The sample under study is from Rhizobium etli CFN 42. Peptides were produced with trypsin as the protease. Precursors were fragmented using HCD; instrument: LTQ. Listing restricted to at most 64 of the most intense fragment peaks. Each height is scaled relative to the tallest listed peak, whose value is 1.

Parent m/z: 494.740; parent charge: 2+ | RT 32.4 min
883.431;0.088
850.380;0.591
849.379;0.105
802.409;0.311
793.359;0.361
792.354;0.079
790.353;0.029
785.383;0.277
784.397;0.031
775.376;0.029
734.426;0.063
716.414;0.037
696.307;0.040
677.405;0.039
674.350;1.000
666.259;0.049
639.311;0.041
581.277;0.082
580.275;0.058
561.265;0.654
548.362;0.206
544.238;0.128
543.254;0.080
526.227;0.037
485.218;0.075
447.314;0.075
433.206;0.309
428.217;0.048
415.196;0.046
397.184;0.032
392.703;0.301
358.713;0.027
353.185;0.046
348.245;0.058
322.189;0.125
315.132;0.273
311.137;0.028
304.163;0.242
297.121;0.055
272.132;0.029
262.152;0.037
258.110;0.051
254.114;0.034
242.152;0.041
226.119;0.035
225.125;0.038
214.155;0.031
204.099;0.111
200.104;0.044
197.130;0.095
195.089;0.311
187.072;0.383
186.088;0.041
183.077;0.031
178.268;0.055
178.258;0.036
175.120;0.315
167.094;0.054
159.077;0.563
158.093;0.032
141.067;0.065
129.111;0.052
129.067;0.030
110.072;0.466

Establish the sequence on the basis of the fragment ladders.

The uncharged mass of the precursor at m/z 494.740 (2+) is 987.465 Da.

y ladder as read from the C-terminus, with water plus a proton (19.018) as the base:
y1 175.120: +156.102 = R
y2 304.163: +129.043 = E
y3 433.206: +129.043 = E
y4 561.265: +128.059 = Q
y5 674.350: +113.085 = L/I
y6 802.409: +128.059 = Q
From the final y ion to the whole peptide (MH+): 186.06 = perhaps W, or A + D, or E + G (order unknown)

Here is the b series, read from the N-terminus and starting from a proton (1.007):
b(n) 187.072: +186.065 = perhaps W, or A + D, or E + G (order unknown)
b(n) 315.132: +128.060 = Q
b(n) 428.217: +113.085 = L/I

Together the steps give [186.065]QLQEER, with each open stretch written as its mass. Mass does not tell L from I, so L stands for either.

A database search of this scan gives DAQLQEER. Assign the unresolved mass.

186.065 = DA (calculated 186.064)
Total: 987.462 Da calculated, 987.465 Da from the precursor.

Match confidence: 99%
Identified fragments:
158.093  y1-NH3
159.077  a2
175.120  y1
187.072  b2
200.104  internal AQ
214.155  internal QL-CO
242.152  internal QL
258.110  internal QE
272.132  y4-H2O++
297.121  b3-H2O
304.163  y2
315.132  b3
392.703  y6-H2O++
415.196  y3-H2O
428.217  b4
433.206  y3
543.254  y4-H2O
544.238  y4-NH3
561.265  y4
674.350  y5
784.397  y6-H2O
785.383  y6-NH3
802.409  y6